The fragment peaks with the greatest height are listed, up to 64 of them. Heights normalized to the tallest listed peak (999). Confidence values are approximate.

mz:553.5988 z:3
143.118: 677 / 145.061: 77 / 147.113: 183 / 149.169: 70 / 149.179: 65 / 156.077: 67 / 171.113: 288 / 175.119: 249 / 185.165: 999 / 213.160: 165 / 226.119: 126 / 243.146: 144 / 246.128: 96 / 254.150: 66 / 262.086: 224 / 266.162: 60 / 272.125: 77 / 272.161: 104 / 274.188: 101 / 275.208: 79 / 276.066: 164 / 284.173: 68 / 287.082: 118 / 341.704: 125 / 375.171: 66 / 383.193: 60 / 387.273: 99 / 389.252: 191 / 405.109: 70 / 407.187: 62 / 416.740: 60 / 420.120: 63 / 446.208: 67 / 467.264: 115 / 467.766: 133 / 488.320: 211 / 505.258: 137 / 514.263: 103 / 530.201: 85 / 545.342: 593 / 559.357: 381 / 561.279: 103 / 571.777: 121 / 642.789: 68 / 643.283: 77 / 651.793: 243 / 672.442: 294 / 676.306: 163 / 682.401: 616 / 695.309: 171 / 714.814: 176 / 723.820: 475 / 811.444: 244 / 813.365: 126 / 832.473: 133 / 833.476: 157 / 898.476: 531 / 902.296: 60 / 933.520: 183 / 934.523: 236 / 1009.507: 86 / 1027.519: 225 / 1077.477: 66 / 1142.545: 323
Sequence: VIGSC(cam)DESEHGTIVR, probability 99%
Modifications: carbamidomethylation on C5
Chemical formula: C67H111N21O26S
Theoretical neutral mass: 1657.7730 Da
Assignments:
175.119	y1+
274.188	y2+
387.273	y3+
488.320	y4+
545.342	y5+
682.401	y6+
341.704	y6++
811.444	y7+
898.476	y8+
1027.519	y9+
514.263	y9++
1142.545	y10+
571.777	y10++
651.793	y11++
695.309	y12++
723.820	y13++
213.160	b2+
1009.507	y9-H2O+
505.258	y9-H2O++
642.789	y11-H2O++
643.283	y11-NH3++
714.814	y13-H2O++
185.165	a2+
145.061	int(GS)
276.066	int(C(cam)D)
405.109	int(C(cam)DE)
420.120	int(GSC(cam)D)
Further peaks fit a co-eluting peptide: GITC(cam)IAVNKK (2+, m/z 552.32): y1+ 147.113, b2+ 171.113, b3+ 272.161, y2+ 275.208, y3+ 389.252, y5+ 559.357, y6+ 672.442, y7+ 832.473, y8+ 933.520

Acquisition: The sample originates from Fusobacterium nucleatum subsp. nucleatum ATCC 23726. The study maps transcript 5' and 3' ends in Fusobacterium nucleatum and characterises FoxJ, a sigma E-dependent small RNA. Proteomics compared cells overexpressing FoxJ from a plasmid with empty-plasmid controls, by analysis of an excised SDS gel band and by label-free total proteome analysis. The sample: strain: ATCC 23726; material: cells; genome: NZ_CP028109.1. Proteins were proteolysed with trypsin. The measurements used Orbitrap Fusion as the mass spectrometer and HCD for fragmentation.